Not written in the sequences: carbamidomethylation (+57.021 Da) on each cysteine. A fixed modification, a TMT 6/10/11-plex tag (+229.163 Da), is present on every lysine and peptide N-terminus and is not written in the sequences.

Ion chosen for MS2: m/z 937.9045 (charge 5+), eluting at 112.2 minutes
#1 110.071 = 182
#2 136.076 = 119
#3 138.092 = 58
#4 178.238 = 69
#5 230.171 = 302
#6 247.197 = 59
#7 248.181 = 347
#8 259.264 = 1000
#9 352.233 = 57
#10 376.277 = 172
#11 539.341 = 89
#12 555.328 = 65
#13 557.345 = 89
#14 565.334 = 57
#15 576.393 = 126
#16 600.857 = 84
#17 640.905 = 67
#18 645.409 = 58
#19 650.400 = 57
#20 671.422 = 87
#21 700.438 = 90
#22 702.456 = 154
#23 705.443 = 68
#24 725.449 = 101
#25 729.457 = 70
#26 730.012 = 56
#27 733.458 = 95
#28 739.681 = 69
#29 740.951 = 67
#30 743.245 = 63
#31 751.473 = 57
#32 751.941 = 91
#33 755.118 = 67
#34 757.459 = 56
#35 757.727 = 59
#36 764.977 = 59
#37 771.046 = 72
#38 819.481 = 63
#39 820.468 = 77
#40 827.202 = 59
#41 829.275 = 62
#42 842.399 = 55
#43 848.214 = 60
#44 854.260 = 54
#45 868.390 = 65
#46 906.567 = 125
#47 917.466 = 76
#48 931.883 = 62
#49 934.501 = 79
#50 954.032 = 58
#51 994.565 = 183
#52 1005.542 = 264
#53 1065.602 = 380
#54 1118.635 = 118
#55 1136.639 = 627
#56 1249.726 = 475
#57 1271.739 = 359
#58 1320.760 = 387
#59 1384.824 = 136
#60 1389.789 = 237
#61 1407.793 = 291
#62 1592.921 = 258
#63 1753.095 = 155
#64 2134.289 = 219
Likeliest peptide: KDYEAALASLAALKEPIDAYFDHTM[Oxidation]VIADNESLK [highly likely, 90%]
Mods: oxidation on M25; Chemical formula: C200[13C]16H342N44[15N]4O64S; Precursor error: -5.5 ppm; Bonds covered: 14 of 33; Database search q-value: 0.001; From protein: Glycine--tRNA ligase beta subunit (glyS, P54381); Observed mass: 4684.486 Da; Residues whose order the peaks leave open: K1-D2, Y3-E4, L10-V26, S32-L33
Peak assignments:
ion	m/z
y1	376.28
y3	576.39
y4	705.44
y5	819.48
y6	934.50
y7	1005.54
y8	1118.64
b2	702.46
b4	994.57
b5	1065.60
b6	1136.64
b7	1249.73
b8	1320.76
b9	1407.79
b9-H2O	1389.79
b10-H2O^2	751.94
imm H	110.07
imm Y	136.08
tag ion	230.17

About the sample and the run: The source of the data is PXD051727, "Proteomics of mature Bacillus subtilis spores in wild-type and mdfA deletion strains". Source species: Bacillus subtilis PY79. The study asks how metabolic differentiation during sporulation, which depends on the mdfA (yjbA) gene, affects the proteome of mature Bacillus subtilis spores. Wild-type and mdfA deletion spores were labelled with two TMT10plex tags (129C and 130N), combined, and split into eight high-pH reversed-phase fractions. Sample conditions: strain: PY79; material: mature spores; extract: high pH reversed-phase peptide fraction; fraction: 7. Protease used: trypsin. Instrument for these spectra: Orbitrap Fusion.